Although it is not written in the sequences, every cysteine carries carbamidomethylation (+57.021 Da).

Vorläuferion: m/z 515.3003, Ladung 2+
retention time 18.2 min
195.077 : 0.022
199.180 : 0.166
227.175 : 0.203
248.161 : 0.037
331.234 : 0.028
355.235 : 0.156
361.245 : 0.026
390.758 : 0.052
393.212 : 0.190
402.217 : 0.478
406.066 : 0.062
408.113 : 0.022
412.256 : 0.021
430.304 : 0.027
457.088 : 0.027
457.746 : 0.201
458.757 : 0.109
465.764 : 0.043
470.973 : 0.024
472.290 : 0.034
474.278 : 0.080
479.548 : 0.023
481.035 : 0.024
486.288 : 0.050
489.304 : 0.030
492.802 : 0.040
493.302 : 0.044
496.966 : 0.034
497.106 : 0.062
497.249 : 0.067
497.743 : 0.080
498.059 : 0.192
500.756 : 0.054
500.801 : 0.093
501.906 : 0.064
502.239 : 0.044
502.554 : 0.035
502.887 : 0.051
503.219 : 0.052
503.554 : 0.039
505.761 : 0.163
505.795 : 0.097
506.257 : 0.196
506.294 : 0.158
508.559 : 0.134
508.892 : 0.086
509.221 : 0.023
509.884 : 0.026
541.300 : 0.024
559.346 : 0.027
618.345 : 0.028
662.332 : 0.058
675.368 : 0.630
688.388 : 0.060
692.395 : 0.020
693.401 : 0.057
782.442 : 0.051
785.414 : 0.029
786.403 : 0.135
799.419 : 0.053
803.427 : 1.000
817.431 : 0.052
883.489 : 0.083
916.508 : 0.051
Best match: ILQGEQLTK
Confidence: 0.99
Other contenders: nothing close
Mods: none | Elemental formula: C45H80N12O15 | Mass error: -0.5 ppm | Bonds covered: 8 of 8 | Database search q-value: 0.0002 | Source protein: Biotin synthase (bioB, Q99RK7) | Location: 7-15 | Organism: Staphylococcus aureus | Stretches of unproven order: none
Labelled peaks: a2 at 199.180; b2 at 227.175; y2 at 248.161; b3 at 355.235; y3 at 361.245; y7-H2O^2+ at 393.212; y7^2+ at 402.217; b4 at 412.256; y8^2+ at 458.757; y4 at 489.304; precursor-H2O^2+ at 506.294; b5 at 541.300; y5 at 618.345; y6 at 675.368; b7 at 782.442; y7-H2O at 785.414; y7-NH3 at 786.403; y7 at 803.427; b8 at 883.489; y8 at 916.508

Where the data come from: Organism: Staphylococcus aureus. Live cells labelled with biotinylated probes (2 µM) or DMSO, lysed in RIPA, streptavidin enrichment, on-bead trypsin digestion, C18 cleanup; nanoLC C18 60 min gradient, Orbitrap Exploris 480 DDA Top20; Proteome Discoverer 2.5. The sample: strain: USA300 JE2; material: cells; medium: tryptic soy agar with 100 mM MgCl2; time: 24 h growth; extract: streptavidin enrichment of probe-labelled proteins. Peptides were produced with trypsin as the protease. Fragmented using CID.